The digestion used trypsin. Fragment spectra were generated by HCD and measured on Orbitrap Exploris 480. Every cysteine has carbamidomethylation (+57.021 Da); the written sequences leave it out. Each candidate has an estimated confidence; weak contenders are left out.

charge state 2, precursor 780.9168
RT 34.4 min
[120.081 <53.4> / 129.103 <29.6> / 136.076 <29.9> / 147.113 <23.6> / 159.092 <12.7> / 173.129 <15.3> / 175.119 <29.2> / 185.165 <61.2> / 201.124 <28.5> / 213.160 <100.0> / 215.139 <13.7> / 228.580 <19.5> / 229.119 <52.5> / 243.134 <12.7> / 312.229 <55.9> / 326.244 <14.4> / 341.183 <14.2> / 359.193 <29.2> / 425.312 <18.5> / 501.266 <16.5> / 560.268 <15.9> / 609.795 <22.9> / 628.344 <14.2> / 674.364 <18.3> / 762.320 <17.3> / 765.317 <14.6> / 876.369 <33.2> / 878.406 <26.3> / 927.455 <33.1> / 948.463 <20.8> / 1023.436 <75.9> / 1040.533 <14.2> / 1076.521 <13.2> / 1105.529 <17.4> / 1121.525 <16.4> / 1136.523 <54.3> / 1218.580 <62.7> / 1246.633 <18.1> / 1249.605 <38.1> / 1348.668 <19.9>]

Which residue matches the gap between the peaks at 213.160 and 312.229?
The difference is 99.069, which corresponds to valine (V), residue mass 99.068.

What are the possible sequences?
LVVLLFNSDSNPDK
Estimated confidence: almost certain, 99%

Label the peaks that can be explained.
b2	213.160
y9	1023.436
a2	185.165
b3	312.229
y10	1136.523
Imm-F	120.081
y11	1249.605
y8	876.369
y1-H2O	129.103
y3	359.193
y1	147.113
y12	1348.668
b4	425.312
y7	762.320
y5	560.268
int VLL	326.244
y3-H2O	341.183
Looks chimeric with: VEIPGSVLDDLCSR, charge 2, m/z 780.39; its peaks: y1 175.119, b2 229.119, y6 765.317, y7 878.406, y10 1121.525, y11 1218.580